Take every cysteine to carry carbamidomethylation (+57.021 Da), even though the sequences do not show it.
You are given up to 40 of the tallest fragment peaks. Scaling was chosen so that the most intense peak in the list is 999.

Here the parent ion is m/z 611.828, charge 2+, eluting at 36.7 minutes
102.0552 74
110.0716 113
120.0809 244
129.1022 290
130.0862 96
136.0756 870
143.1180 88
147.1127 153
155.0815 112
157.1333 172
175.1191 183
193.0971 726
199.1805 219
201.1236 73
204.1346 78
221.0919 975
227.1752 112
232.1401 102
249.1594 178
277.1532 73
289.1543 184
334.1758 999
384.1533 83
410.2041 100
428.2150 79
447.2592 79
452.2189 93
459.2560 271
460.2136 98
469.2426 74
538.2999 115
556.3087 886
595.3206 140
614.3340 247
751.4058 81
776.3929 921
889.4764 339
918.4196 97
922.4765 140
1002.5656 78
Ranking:
* GYLLYGPPGTGK	99%
Modified residues: none | Chemical formula: C58H87N13O16 | Explained intensity: 78% | Backbone bonds with an ion: 7 of 11 | Measured neutral mass: 1221.641 Da | Residues whose order the peaks leave open: G1-Y2, Y5-G6, P8-T10
Interpreted peaks:
334.1758  b_3
221.0919  b_2
776.3929  y_8
556.3087  y_6
136.0756  Y immonium
193.0971  a_2
889.4764  y_9
129.1022  y_1-18
459.2560  y_5
199.1805  internal-LL-28
249.1594  internal-YL-28
147.1127  y_1
595.3206  y_7-18
538.2999  y_6-18
155.0815  internal-GP
227.1752  internal-LL
410.2041  internal-PPGTG
130.0862  y_1-17
447.2592  b_4
204.1346  y_2
1002.5656  y_10
277.1532  internal-YL

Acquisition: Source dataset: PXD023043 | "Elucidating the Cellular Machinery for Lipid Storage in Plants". This sample is of Nicotiana benthamiana origin. Conditions of this sample: material: leaf GFP affinity capture eluate; extract: GFP-Trap pull-down, in-gel trypsin digest. The proteins had been digested by trypsin. Note that the instrument was Q Exactive.